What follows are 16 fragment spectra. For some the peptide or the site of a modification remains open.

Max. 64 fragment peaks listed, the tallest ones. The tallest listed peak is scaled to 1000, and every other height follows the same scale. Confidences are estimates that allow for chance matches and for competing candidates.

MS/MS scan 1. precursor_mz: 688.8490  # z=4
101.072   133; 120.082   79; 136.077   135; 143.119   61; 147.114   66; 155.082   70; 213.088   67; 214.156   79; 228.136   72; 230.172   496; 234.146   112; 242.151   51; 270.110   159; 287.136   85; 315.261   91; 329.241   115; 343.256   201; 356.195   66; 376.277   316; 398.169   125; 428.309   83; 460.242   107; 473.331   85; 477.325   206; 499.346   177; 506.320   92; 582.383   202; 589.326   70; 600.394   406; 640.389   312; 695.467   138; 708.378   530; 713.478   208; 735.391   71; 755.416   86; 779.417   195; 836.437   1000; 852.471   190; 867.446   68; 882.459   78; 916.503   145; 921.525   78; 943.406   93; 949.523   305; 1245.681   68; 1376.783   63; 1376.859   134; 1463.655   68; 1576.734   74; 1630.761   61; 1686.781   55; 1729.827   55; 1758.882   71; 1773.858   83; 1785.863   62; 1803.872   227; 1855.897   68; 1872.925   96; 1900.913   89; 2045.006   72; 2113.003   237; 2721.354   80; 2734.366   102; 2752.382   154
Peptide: unknown

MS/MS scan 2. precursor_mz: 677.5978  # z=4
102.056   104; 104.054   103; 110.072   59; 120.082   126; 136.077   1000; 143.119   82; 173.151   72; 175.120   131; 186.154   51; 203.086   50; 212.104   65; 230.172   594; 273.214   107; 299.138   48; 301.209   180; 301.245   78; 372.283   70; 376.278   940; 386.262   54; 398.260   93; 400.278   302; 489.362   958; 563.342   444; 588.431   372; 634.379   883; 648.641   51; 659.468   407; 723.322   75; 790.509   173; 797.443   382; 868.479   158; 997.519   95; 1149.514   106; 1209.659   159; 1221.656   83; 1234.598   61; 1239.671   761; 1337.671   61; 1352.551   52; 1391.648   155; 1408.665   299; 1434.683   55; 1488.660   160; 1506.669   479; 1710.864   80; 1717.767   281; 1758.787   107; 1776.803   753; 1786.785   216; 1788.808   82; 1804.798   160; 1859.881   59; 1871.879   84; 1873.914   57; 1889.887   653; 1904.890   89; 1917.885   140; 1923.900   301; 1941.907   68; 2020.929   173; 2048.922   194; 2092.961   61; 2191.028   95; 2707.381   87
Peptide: [TMT6plex]-AVYAYAENIEDPNSLMAVLK[TMT6plex] and a calcium ion in place of two protons (+37.947 Da), position not fixed by the fragments, probable
Fragment assignments: 376.28: y1, 489.36: y2, 588.43: y3, 659.47: y4, 790.51: y5, 1710.86: y13, 301.21: b1, 400.28: b2, 563.34: b3, 634.38: b4, 797.44: b5, 868.48: b6, 997.52: b7, 1391.65: b10, 1506.67: b11, 1717.77: b13, 1804.80: b14, 1917.89: b15, 2048.92: b16, 1488.66: b11-H2O, 1786.79: b14-H2O, 273.21: a1, 372.28: a2, 1776.80: a14, 1889.89: a15, 2020.93: a16, 2707.38: p, 203.09: MA internal, 212.10: PN internal, 299.14: PNS internal, 102.06: imm(E), 104.05: imm(M), 136.08: imm(Y), 230.17: tag ion

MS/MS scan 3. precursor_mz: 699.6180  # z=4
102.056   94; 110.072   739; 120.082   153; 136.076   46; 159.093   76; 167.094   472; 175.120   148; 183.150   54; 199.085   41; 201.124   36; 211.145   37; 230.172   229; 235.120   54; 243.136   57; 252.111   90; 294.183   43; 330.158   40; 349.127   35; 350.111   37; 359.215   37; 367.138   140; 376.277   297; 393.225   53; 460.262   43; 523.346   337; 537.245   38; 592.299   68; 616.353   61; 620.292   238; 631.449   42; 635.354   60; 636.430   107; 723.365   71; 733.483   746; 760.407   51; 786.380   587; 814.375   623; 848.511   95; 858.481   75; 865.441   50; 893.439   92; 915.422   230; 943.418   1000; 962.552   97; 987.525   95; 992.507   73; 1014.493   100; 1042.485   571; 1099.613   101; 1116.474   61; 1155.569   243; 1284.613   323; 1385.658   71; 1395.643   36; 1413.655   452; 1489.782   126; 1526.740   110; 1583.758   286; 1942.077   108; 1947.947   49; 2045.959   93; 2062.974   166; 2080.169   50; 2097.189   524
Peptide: [TMT6plex]-ETC[Carbamidomethyl]H[Carbamidomethyl]EVLEELGLHNDPLFK[TMT6plex], probable
Cleavages seen: 18 of 18 | Residues whose order the peaks leave open: none
Fragment assignments: 376.28: y1, 523.35: y2, 636.43: y3, 733.48: y4, 848.51: y5, 962.55: y6, 1099.61: y7, 359.22: b1, 460.26: b2, 620.29: b3, 814.38: b4, 943.42: b5, 1042.49: b6, 1155.57: b7, 1284.61: b8, 1413.66: b9, 1526.74: b10, 1583.76: b11, 1947.95: b14, 2062.97: b15, 1395.64: b9-H2O, 2045.96: b15-NH3, 592.30: a3, 786.38: a4, 915.42: a5, 1014.49: a6, 1385.66: a9, 183.15: PL-CO internal, 211.15: PL internal, 243.14: LE internal, 252.11: HN internal, 367.14: HND internal, 102.06: imm(E), 110.07: imm(H), 120.08: imm(F), 230.17: tag ion

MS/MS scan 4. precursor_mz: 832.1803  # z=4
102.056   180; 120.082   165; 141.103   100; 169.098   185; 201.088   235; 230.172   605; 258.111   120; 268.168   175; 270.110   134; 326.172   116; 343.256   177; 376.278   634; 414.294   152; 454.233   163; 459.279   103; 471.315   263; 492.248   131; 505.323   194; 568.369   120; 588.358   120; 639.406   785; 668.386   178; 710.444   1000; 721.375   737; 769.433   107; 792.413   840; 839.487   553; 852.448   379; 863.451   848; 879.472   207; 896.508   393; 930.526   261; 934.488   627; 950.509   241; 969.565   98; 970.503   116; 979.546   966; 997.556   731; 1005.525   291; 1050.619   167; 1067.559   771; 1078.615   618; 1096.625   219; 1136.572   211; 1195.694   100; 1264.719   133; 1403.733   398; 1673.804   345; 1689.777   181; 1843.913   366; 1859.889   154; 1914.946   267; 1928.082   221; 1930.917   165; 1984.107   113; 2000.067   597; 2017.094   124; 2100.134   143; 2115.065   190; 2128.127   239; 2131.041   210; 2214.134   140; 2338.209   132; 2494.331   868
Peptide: [TMT6plex]-LAGPAAEGTVVSLAGLPLDQMPGGSTYEK[TMT6plex], carrying a calcium ion in place of two protons (+37.947 Da) at an undetermined site, probable
Fragment assignments: 376.28: y1, 505.32: y2, 668.39: y3, 769.43: y4, 970.50: y7, 1067.56: y8, 1689.78: y13, 1859.89: y15, 1930.92: y16, 2131.04: y18, 343.26: b1, 414.29: b2, 471.32: b3, 568.37: b4, 639.41: b5, 710.44: b6, 839.49: b7, 896.51: b8, 997.56: b9, 1096.63: b10, 1195.69: b11, 2000.07: b19, 2128.13: b20, 979.55: b9-H2O, 1078.62: b10-H2O, 1264.72: b12-H2O, 2338.21: b22-H2O, 969.57: a9, 2100.13: a20, 141.10: PA-CO internal, 169.10: PA internal, 201.09: AE internal, 258.11: AEG internal, 268.17: GLP internal, 102.06: imm(E), 230.17: tag ion

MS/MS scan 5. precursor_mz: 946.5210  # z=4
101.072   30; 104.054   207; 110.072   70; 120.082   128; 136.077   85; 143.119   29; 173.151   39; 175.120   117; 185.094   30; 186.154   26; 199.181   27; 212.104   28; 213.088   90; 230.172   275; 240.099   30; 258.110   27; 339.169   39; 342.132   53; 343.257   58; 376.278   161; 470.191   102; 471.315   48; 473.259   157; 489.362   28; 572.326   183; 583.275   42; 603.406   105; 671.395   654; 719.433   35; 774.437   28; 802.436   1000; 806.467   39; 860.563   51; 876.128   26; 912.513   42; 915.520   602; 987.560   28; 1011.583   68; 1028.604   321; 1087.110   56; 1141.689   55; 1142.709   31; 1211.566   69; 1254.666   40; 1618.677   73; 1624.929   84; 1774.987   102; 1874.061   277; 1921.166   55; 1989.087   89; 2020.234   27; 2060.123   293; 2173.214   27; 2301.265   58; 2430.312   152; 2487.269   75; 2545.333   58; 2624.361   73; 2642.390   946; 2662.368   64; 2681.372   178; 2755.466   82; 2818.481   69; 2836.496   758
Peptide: [TMT6plex]-GADVVMILLPDEQIADVYK[TMT6plex]NEVH[Carbamidomethyl]DNIK[TMT6plex], likely
Fragment assignments: 376.28: y1, 489.36: y2, 603.41: y3, 912.51: y5, 1011.58: y6, 1254.67: y8, 806.47: y9++, 1774.99: y10, 1874.06: y11, 1989.09: y12, 2060.12: y13, 2173.21: y14, 1087.11: y14++, 2301.27: y15, 2430.31: y16, 2545.33: y17, 2642.39: y18, 2755.47: y19, 473.26: b3, 572.33: b4, 671.40: b5, 802.44: b6, 915.52: b7, 1028.60: b8, 1141.69: b9, 2624.36: y18-H2O, 774.44: a6, 185.09: PD-CO internal, 213.09: PD internal, 240.10: EQ-H2O internal, 258.11: EQ internal, 342.13: PDE internal, 470.19: PDEQ internal, 583.28: PDEQI internal, 101.07: imm(Q), 104.05: imm(M), 110.07: imm(H), 136.08: imm(Y), 230.17: tag ion

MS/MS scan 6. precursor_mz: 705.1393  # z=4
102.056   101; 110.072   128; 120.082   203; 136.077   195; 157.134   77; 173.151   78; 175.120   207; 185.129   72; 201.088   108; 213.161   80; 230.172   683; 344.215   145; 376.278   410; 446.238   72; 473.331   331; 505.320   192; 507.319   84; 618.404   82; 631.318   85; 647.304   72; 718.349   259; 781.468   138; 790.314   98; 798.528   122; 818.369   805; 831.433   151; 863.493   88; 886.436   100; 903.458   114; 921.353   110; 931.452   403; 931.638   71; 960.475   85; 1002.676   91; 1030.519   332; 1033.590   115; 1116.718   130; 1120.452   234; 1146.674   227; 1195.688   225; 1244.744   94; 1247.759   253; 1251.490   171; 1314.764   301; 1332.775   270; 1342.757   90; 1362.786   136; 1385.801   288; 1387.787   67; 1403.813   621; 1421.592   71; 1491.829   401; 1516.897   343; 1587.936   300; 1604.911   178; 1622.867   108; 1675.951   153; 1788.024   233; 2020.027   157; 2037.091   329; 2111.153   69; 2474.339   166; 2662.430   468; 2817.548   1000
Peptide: unknown

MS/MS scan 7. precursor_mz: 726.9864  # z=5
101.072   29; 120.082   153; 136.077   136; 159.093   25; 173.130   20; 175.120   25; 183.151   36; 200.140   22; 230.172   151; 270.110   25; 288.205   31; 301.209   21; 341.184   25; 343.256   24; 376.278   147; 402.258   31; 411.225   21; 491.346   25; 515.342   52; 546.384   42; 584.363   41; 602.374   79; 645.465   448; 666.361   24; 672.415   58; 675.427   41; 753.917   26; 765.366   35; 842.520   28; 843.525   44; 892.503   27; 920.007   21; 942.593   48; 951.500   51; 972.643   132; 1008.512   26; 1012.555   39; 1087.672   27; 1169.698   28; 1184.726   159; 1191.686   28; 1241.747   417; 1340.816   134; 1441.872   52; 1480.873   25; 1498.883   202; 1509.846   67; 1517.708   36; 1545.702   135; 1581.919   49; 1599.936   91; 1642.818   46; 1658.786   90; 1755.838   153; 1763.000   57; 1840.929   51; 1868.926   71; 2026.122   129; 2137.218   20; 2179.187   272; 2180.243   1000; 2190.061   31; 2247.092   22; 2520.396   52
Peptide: [TMT6plex]-ATLSFSDGSPSVELPIYTGTVGPDVIDIRK[TMT6plex] with a potassium ion in place of a proton (+37.956 Da); the site is not settled, probable
Fragment assignments: 376.28: y1, 645.47: y3, 972.64: y6, 1087.67: y7, 1184.73: y8, 1241.75: y9, 1340.82: y10, 1441.87: y11, 1498.88: y12, 1599.94: y13, 1763.00: y14, 301.21: b1, 402.26: b2, 515.34: b3, 602.37: b4, 951.50: b7, 1545.70: b13, 1658.79: b14, 1755.84: b15, 1868.93: b16, 2190.06: b19, 1480.87: y12-H2O, 1581.92: y13-H2O, 584.36: b4-H2O, 1517.71: a13, 1840.93: a16, 270.11: GPD internal, 120.08: imm(F), 136.08: imm(Y), 230.17: tag ion

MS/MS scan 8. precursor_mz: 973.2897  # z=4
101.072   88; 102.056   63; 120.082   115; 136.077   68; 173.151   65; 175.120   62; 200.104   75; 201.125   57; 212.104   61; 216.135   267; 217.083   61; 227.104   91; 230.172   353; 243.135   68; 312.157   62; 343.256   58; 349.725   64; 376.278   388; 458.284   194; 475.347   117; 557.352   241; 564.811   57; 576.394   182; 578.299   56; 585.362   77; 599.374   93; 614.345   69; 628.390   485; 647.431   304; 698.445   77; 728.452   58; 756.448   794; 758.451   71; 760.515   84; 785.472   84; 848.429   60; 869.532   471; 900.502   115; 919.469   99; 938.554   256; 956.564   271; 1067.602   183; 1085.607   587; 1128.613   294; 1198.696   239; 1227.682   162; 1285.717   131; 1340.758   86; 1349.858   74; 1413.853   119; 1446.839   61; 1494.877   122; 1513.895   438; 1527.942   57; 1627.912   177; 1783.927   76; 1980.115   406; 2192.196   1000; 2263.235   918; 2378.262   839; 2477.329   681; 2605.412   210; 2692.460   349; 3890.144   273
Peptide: LDVAQISEISK[TMT6plex]VDAPDTFERPIYAGNAIATVK[TMT6plex], probable
Cleavages seen: 10 of 31 | Residues whose order the peaks leave open: L1-K11, P15-D16, T17-A27
Fragment assignments: 376.28: y1, 475.35: y2, 576.39: y3, 647.43: y4, 760.52: y5, 1980.12: y16, 2192.20: y18, 2263.24: y19, 2378.26: y20, 2477.33: y21, 1627.91: b13, 1494.88: b12-H2O, 201.13: a2, 3890.14: p, 101.07: imm(Q), 102.06: imm(E), 120.08: imm(F), 136.08: imm(Y), 230.17: tag ion

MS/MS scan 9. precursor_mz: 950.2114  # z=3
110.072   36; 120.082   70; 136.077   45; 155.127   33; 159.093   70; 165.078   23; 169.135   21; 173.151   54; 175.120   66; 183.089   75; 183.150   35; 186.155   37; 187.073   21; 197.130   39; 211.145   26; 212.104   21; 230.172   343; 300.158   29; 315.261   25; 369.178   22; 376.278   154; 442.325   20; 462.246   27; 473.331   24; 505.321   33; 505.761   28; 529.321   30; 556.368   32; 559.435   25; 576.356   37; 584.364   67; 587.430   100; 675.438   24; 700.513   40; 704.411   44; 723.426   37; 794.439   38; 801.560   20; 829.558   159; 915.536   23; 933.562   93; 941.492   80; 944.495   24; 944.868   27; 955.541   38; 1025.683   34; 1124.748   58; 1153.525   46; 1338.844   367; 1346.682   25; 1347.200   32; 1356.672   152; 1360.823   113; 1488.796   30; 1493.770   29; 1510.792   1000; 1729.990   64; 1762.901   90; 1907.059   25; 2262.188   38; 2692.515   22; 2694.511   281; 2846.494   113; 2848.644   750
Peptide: [TMT6plex]-K[TMT6plex]LEPVVVDPASNWPLFAEK[TMT6plex] with a sodium ion in place of a proton (+21.982 Da) (unlocalised), probable
Fragment assignments: 376.28: y1, 505.32: y2, 576.36: y3, 723.43: y4, 933.56: y6, 1488.80: y11, 2262.19: y18, 587.43: b1, 700.51: b2, 829.56: b3, 1025.68: b5, 1124.75: b6, 1360.82: b8, 1729.99: b12, 559.44: a1, 801.56: a3, 120.08: imm(F), 159.09: imm(W), 230.17: tag ion

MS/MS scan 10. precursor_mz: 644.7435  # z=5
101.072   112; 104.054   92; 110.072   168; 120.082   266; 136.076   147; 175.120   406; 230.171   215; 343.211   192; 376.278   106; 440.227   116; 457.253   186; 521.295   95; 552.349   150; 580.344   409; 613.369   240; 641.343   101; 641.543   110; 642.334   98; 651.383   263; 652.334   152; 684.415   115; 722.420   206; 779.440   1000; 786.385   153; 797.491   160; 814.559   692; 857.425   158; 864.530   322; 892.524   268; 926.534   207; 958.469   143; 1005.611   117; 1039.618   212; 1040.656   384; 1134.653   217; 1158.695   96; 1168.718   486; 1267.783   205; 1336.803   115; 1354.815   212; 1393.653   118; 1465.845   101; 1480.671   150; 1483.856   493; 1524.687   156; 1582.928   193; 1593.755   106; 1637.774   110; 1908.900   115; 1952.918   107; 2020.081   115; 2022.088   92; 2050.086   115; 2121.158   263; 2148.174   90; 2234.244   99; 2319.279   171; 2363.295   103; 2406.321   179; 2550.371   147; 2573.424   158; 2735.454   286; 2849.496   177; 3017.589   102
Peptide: unassigned

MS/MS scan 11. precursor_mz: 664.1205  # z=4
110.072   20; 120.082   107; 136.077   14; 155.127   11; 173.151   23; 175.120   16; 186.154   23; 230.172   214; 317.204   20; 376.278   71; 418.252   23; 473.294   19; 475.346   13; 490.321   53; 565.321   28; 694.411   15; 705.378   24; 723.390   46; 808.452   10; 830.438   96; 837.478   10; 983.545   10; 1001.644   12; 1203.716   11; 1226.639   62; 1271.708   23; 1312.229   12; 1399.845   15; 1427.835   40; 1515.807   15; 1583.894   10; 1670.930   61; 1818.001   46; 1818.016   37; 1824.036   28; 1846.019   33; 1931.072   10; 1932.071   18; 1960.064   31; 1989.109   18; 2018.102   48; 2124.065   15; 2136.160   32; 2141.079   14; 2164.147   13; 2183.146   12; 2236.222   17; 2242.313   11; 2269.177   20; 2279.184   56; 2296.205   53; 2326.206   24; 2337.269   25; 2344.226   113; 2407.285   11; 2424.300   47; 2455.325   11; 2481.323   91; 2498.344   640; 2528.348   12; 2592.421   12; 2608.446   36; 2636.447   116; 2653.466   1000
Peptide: [TMT6plex]-STFASLFSK[TMT6plex]PVAENGFNK[TMT6plex] + a sodium ion in place of a proton (+21.982 Da) (site open), probable
Fragment assignments: 376.28: y1, 490.32: y2, 694.41: y4, 808.45: y5, 1226.64: y9, 1583.89: y10, 1670.93: y11, 1818.00: y12, 1931.07: y13, 2018.10: y14, 2236.22: y16, 2337.27: y17, 317.20: b1, 418.25: b2, 565.32: b3, 723.39: b5, 983.55: b7, 1427.84: b9, 1846.02: b13, 1960.06: b14, 2164.15: b16, 473.29: y2-NH3, 705.38: b5-H2O, 1399.85: a9, 1818.02: a13, 1932.07: a14, 2136.16: a16, 2653.47: p, 120.08: imm(F), 230.17: tag ion

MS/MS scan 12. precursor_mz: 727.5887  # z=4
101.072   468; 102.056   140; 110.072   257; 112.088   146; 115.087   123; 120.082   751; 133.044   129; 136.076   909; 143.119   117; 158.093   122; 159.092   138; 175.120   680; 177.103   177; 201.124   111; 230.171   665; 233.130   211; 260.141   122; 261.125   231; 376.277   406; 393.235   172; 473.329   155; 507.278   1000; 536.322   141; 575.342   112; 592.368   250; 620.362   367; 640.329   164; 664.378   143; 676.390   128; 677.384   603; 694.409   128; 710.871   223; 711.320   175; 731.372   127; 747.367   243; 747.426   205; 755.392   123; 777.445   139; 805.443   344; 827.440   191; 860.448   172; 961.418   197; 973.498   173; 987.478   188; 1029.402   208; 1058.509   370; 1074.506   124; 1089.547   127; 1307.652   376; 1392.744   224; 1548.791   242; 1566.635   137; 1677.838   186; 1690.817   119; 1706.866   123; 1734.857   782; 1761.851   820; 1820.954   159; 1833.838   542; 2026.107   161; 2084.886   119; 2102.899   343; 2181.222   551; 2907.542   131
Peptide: [TMT6plex]-YNIGQPYIYPQNDLSYSGNFMR, carrying a calcium ion in place of two protons (+37.947 Da) at an undetermined site, possible
Fragment assignments: 175.12: y1, 711.32: y6, 961.42: y8, 1074.51: y9, 1566.64: y13, 2102.90: y17, 393.24: b1, 507.28: b2, 620.36: b3, 677.38: b4, 805.44: b5, 1833.84: b13, 158.09: y1-NH3, 2084.89: y17-H2O, 592.37: a3, 777.45: a5, 201.12: LS internal, 233.13: PY-CO internal, 261.13: PY internal, 101.07: imm(Q), 112.09: imm(R-NH3), 120.08: imm(F), 136.08: imm(Y), 230.17: tag ion

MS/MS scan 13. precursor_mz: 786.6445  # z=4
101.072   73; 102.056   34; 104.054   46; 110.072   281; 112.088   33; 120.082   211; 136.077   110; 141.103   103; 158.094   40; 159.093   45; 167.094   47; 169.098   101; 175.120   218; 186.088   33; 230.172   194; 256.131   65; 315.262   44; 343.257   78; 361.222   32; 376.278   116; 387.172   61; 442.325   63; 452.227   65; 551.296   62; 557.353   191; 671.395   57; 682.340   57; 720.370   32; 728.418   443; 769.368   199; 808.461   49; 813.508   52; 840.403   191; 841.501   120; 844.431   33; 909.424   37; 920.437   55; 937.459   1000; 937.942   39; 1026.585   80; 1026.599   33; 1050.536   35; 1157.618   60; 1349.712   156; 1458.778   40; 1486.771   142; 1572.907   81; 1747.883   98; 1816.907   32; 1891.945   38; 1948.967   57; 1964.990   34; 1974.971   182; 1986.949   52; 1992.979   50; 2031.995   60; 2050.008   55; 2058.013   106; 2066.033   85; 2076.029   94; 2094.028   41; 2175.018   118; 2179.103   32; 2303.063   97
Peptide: no peptide assigned

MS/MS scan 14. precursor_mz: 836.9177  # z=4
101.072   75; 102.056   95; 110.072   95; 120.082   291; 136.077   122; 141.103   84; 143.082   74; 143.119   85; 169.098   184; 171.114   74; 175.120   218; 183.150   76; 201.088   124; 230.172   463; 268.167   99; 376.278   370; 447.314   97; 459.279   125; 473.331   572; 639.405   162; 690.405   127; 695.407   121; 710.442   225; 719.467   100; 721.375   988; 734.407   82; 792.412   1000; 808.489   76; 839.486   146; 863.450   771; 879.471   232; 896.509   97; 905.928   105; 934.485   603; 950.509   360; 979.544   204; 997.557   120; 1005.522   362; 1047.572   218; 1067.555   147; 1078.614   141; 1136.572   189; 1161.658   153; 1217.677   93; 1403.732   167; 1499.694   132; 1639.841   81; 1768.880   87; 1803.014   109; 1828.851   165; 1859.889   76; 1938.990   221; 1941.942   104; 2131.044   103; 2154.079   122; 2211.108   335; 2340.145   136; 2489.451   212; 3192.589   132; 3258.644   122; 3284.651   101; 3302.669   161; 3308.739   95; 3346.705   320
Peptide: [TMT6plex]-GTAFDAAAAEGGSAAVETLPAVADAGVSQFVSR, carrying a sodium ion in place of a proton (+21.982 Da) at an undetermined site, probable
Fragment assignments: 175.12: y1, 879.47: y8, 950.51: y9, 1136.57: y11, 1403.73: y14, 1768.88: y17, 1938.99: y19, 2154.08: y22, 2211.11: y23, 2340.15: y24, 459.28: b3, 721.38: b5, 792.41: b6, 863.45: b7, 934.49: b8, 1005.52: b9, 1828.85: b18, 1941.94: b19, 141.10: PA-CO internal, 143.08: AA internal, 143.12: AV-CO internal, 169.10: PA internal, 171.11: AV internal, 201.09: AE internal, 268.17: PAV internal, 101.07: imm(Q), 102.06: imm(E), 120.08: imm(F), 230.17: tag ion

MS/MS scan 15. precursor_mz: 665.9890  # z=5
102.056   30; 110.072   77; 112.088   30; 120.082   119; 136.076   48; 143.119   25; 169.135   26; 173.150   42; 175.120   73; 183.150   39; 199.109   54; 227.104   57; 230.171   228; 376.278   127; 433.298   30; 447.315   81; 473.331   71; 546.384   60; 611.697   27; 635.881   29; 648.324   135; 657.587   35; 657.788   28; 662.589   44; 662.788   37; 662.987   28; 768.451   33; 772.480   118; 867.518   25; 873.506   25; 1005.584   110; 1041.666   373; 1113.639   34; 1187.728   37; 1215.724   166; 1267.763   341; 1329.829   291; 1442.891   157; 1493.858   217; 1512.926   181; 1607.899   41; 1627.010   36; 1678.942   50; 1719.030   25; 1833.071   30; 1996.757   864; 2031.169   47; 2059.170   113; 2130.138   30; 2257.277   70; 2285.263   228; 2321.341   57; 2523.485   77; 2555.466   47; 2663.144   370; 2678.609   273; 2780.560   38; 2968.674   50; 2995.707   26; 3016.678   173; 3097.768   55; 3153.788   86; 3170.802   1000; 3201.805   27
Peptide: none found

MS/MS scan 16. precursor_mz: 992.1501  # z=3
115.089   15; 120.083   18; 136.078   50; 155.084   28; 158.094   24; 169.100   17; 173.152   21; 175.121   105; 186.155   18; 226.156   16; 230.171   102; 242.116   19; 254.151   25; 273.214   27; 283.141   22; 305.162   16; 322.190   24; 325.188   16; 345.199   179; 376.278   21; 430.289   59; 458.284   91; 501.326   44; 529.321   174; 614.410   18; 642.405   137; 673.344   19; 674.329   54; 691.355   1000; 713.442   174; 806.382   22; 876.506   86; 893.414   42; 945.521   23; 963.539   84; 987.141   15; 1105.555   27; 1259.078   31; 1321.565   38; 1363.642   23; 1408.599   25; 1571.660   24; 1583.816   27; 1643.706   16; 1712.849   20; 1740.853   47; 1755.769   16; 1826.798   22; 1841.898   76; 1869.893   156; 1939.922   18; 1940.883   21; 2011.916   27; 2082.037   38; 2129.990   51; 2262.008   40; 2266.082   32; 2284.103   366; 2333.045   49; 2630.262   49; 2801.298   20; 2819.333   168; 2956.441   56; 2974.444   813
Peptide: [TMT6plex]-DLALAYSPGVAAAC[Carbamidomethyl]EEIVSDPANSFR with a sodium ion in place of a proton (+21.982 Da); the site is not settled, probable
Fragment assignments: 175.12: y1, 322.19: y2, 691.36: y6, 806.38: y7, 893.41: y8, 2011.92: y19, 2262.01: y21, 2333.05: y22, 2630.26: y25, 345.20: b1, 458.28: b2, 529.32: b3, 642.41: b4, 713.44: b5, 876.51: b6, 963.54: b7, 1740.85: b15, 1869.89: b16, 2082.04: b18, 2284.10: b20, 158.09: y1-NH3, 305.16: y2-NH3, 673.34: y6-H2O, 674.33: y6-NH3, 945.52: b7-H2O, 2266.08: b20-H2O, 430.29: a2, 501.33: a3, 614.41: a4, 1712.85: a15, 1841.90: a16, 2974.44: p, 155.08: PG internal, 169.10: PA internal, 242.12: SPG internal, 254.15: PGV internal, 283.14: PAN internal, 325.19: PGVA internal, 120.08: imm(F), 136.08: imm(Y), 230.17: tag ion

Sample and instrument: This one is from Cupriavidus necator H16. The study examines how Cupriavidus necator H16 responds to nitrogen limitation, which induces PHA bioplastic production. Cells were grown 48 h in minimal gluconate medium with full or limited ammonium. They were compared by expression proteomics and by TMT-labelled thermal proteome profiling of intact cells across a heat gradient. Digest: trypsin. The instrument used was Q Exactive. These are deconvoluted peaks, so an ion of higher charge, the precursor included, can appear at its 1+ m/z.